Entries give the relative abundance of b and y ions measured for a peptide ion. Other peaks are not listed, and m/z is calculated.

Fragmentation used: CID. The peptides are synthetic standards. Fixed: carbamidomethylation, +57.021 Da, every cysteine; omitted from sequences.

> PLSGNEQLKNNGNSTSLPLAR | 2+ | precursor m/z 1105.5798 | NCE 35
456.293 57 y4
469.241 2 b5
569.377 11 y5
598.283 9 b6
656.409 18 y6
686.371 1 y13^2
726.342 11 b7
727.355 4 b14^2
742.913 1 y14^2
757.457 14 y7
777.879 2 b15^2
806.942 2 y15^2
821.395 6 b16^2
839.426 15 b8
844.489 19 y8
871.463 4 y16^2
928.485 6 y17^2
956.995 17 y18^2
958.532 11 y9
967.521 28 b9
983.005 3 b19^2
1000.511 58 y19^2
1015.553 32 y10
1018.524 1 b20^2
1057.053 5 y20^2
1081.564 15 b10
1129.596 38 y11
1195.607 15 b11
1243.639 100 y12
1252.628 3 b12
1366.671 11 b13
1371.734 60 y13
1453.703 4 b14
1484.818 34 y14
1554.751 7 b15
1612.877 19 y15
1641.783 5 b16
1741.919 6 y16
1754.867 33 b17
1965.004 3 b19

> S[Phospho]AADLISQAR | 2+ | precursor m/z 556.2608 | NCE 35
175.119 8 y1
239.043 4 b2
246.156 21 y2
287.669 1 y5^2
310.080 15 b3
374.215 14 y3
425.107 14 b4
437.243 3 y8^2
461.247 100 y4
472.762 1 y9^2
538.191 40 b5
574.331 58 y5
651.275 18 b6
687.415 15 y6
738.307 3 b7
802.442 28 y7
866.366 10 b8
873.479 5 y8
937.403 7 b9

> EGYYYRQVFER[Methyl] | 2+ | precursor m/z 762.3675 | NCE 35
318.177 4 y2
350.135 5 b3
416.685 4 b6^2
424.741 2 y6^2
465.246 9 y3
480.714 1 b7^2
506.272 3 y7^2
513.198 2 b4
530.248 2 b8^2
564.314 11 y4
587.804 11 y8^2
603.783 24 b9^2
669.336 9 y9^2
676.261 2 b5
692.373 20 y5
697.846 100 y10^2
832.362 16 b6
848.474 1 y6
960.421 5 b7
1059.489 11 b8
1206.558 12 b9
1335.600 50 b10
1337.664 7 y9

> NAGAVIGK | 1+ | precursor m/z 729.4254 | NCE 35
243.109 25 b3
314.146 56 b4
317.218 65 y3
413.214 100 b5
416.287 36 y4
487.324 9 y5
526.298 71 b6
544.345 46 y6
583.320 15 b7
615.382 21 y7

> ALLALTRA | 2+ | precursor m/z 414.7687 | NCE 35
185.128 39 b2
246.156 9 y2
298.213 24 b3
322.708 29 y6^2
347.204 26 y3
369.250 37 b4
370.245 100 b7^2
379.250 4 y7^2
460.288 50 y4
482.334 20 b5
531.325 44 y5
583.381 8 b6
644.409 74 y6
739.482 11 b7

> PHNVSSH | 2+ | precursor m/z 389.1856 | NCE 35
156.077 20 y1
215.108 4 y4^2
224.619 7 b4^2
235.119 100 b2
243.109 4 y2
311.651 27 b6^2
330.141 27 y3
340.659 89 y6^2
349.162 13 b3
429.209 13 y4
448.230 13 b4
535.262 7 b5
543.252 93 y5
622.294 14 b6
680.311 8 y6

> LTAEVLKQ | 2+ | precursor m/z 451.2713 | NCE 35
147.076 26 y1
215.139 35 b2
275.171 26 y2
286.176 4 b3
344.205 9 y6^2
378.237 4 b7^2
388.255 26 y3
394.729 43 y7^2
415.219 22 b4
487.324 22 y4
514.287 17 b5
616.366 22 y5
627.371 37 b6
687.404 100 y6
755.466 48 b7
788.451 15 y7

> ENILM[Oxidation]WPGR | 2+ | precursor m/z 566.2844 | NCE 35
175.119 2 y1
232.140 4 y2
244.093 7 b2
329.193 84 y3
357.177 10 b3
388.200 6 y6^2
444.742 7 y7^2
470.261 6 b4
501.763 3 y8^2
515.273 100 y4
617.296 13 b5
662.308 46 y5
775.392 37 y6
803.376 11 b6
888.476 9 y7
957.450 1 b8

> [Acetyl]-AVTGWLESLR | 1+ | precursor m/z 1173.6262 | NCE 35
371.193 26 b4
375.235 20 y3
504.278 10 y4
557.272 100 b5
617.362 24 y5
670.356 41 b6
799.398 16 b7
803.441 29 y6
860.462 49 y7
886.430 24 b8
961.510 19 y8
999.515 9 b9
1060.579 42 y9